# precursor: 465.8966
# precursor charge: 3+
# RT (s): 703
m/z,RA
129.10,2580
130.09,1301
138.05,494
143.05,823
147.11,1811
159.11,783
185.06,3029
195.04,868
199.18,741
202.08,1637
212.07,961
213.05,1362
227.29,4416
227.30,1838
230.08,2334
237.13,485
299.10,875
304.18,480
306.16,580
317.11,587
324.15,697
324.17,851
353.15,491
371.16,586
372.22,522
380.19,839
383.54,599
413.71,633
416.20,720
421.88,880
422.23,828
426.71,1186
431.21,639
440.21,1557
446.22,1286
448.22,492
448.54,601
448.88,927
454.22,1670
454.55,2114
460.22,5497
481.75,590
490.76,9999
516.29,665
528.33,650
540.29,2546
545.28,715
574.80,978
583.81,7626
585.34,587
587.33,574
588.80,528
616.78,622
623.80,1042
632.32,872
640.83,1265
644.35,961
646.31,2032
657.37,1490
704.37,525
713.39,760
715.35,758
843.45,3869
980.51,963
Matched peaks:
  490.76 y7^2
  583.81 y9^2
  460.22 prec-17^3
  843.45 y6
  129.10 y1-18
  540.29 y8^2
  230.08 b2
  147.11 y1
  202.08 a2
  657.37 y5
  213.05 b2-17
  130.09 y1-17
  640.83 y10^2
  574.80 y9-18^2
  980.51 y7
  212.07 b2-18
  299.10 b3-18
  632.32 y10-17^2
  324.17 SVH internal
  422.23 y6^2
  324.15 HW internal
  528.33 y4
  413.71 y6-17^2
  616.78 b10-17^2
  481.75 y7-18^2
  317.11 b3
  306.16 SVH-18 internal
  372.22 y3
  237.13 VH internal
Likeliest peptide: DNSVHWERPQK (strong)
Modifications: none
Theoretical neutral mass: 1394.6691 Da
Error: -0.8 ppm
Matched intensity: 60%

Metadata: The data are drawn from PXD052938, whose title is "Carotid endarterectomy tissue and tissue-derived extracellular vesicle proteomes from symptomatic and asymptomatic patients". Origin (species): Homo sapiens. The sample was digested using trypsin. Instrument: Orbitrap Exploris 480 (fragmentation by HCD).